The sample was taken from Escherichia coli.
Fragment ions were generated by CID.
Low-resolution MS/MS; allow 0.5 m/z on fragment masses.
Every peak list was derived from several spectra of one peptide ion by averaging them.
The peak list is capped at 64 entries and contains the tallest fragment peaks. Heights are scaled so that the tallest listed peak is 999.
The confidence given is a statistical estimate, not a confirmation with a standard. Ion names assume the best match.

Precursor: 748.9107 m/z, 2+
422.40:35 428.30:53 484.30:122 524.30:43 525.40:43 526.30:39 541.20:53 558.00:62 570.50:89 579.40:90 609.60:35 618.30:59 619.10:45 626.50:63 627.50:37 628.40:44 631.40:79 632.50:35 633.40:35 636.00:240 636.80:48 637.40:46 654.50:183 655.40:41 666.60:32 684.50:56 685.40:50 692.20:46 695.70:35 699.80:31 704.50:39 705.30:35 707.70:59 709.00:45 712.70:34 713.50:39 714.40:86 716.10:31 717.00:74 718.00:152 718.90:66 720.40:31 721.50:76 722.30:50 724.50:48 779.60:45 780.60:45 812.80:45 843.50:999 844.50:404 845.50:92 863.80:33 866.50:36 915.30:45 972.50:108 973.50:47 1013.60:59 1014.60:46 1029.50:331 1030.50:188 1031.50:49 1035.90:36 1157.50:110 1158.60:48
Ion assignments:
484.30: y4
631.40: y5
843.50: y7
972.50: y8
1029.50: y9
1157.50: y10
579.40: y10++
636.00: y11++
525.40: b5
654.50: b6
866.50: b8
1013.60: b9
570.50: y10-H2O++
637.40: b6-NH3
632.50: y5 iso1
655.40: b6 iso1
844.50: y7 iso1
973.50: y8 iso1
1014.60: b9 iso1
1030.50: y9 iso1
1158.60: y10 iso1
Likeliest peptide: LIIQGEPDM(+15.99)PIVR
Assignment confidence: high, 99%
Molecular formula: C66H113N17O20S
Cleavages seen: 7 of 12
Protein match: Cardiolipin synthase B (clsB, P0AA84)
Taxon: Escherichia coli
Order taken from the database: P7-D8, P10-R13